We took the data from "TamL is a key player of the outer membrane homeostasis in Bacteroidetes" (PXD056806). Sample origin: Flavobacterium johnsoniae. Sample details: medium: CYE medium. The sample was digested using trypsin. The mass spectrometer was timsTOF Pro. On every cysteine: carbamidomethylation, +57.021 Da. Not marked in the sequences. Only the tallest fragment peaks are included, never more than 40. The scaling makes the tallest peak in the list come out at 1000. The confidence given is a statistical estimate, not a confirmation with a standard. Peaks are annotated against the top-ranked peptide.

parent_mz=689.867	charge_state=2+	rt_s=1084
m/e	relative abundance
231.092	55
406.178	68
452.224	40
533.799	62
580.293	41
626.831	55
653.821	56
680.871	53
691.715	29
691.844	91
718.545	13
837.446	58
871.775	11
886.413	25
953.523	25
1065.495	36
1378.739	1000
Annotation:
- b4, 452.224
- b6, 580.293
- parent-18^2+, 680.871
- b9, 953.523
- parent, 1378.739
What it could be:
  KGEHGALLFHNR - 0.90
Calculated monoisotopic mass: 1377.7266 Da
Share of listed intensity explained: 67%
Precursor neutral mass: 1377.719 Da
Order not fixed by the main ion series: K1-H4, G5-A6, L7-F9, H10-R12